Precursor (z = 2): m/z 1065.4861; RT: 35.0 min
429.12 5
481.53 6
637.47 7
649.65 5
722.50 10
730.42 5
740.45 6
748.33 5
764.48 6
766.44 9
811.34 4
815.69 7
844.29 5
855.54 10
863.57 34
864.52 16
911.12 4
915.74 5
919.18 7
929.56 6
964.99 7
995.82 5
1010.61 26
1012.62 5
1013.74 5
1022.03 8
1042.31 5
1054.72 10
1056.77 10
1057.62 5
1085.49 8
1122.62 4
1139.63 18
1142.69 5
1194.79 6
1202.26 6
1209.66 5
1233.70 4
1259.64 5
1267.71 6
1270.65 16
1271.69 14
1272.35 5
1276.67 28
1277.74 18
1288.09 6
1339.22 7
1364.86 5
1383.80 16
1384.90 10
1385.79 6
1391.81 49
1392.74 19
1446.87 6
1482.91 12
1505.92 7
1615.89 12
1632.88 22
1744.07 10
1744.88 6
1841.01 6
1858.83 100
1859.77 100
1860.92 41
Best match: GNEMTDVLMEFPELHDPR
Confidence: near certain
PTMs: none
Molecular formula: C91H140N24O31S2
Mass error: +0.9 ppm
Intensity explained: 52%
Backbone bonds with an ion: 11 of 17
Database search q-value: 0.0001
Fragment annotation:
y5 637.47
b7-NH3 730.42
y6 766.44
y7 863.57
y7 isotope 864.52
y15 2+ 915.74
y8 1010.61
parent-H2O 2+ 1056.77
y9-NH3 1122.62
y9 1139.63
b11 1267.71
y10 1270.65
y10 isotope 1271.69
y11 1383.80
y11 isotope 1384.90
y12 1482.91
b15 1744.07
b15 isotope 1744.88
b16-H2O 1841.01
b16 1858.83
b16 isotope 1859.77

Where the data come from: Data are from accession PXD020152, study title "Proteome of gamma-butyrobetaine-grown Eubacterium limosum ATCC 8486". Species of origin: Eubacterium limosum. Proteome of Eubacterium limosum grown on gamma-butyrobetaine to identify enzymes for its demethylation. Four biological replicate cultures were analyzed; comparison to lactate-grown cells comes from earlier datasets. Conditions of this sample: strain: ATCC 8486; genome: CP019962.1; material: cells; treatment: gamma-butyrobetaine as growth substrate; dose: 50 mM; medium: defined anaerobic low salt medium. The peptides result from digestion with trypsin. Tandem mass spectra were obtained on Orbitrap Fusion. Fragment m/z values are accurate only to about 0.5.